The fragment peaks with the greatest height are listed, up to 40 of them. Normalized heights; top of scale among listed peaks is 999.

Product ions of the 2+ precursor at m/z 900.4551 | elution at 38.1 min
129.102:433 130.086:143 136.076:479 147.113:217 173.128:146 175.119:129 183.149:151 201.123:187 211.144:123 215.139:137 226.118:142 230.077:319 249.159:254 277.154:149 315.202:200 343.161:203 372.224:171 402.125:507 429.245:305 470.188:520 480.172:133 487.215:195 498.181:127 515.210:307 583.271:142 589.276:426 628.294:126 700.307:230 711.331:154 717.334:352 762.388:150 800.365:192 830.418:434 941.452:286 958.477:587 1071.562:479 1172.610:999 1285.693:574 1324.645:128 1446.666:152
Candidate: GDNDLLTIQIQC[+57.0215]GGPAK
Estimated confidence: 0.99
Close rivals: nothing close
Elemental formula: C75H126N22O27S; Precursor mass error: +4.1 ppm; Intensity explained: 74%; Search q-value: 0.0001; Taxon: Roseburia intestinalis; Observed mass: 1798.896 Da; Order not fixed by the main ion series: G1-D4, P15-A16
Ion assignments: y1 147.11, y3 315.20, y4 372.22, y5 429.25, y6 589.28, y7 717.33, y8 830.42, y9 958.48, y10 1071.56, y11 1172.61, y12 1285.69, b4 402.13, b5 515.21, b6 628.29, y1-H2O 129.10, y1-NH3 130.09, y2-NH3 201.12, y7-NH3 700.31, y9-NH3 941.45, b5-NH3 498.18, b7-H2O 711.33, a5 487.22, internal LT 215.14, internal GPA 226.12, internal DN 230.08, internal NDL 343.16

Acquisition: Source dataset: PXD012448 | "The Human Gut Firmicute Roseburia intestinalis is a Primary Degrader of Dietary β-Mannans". Organism(s): Roseburia intestinalis L1-82. Recorded for this sample: strain: L1-82; genome: PRJNA30005; medium: YCFA with 0.5% glucose; time: mid-exponential phase. Proteolysis was carried out with trypsin. Instrument = Q Exactive; fragmentation = HCD.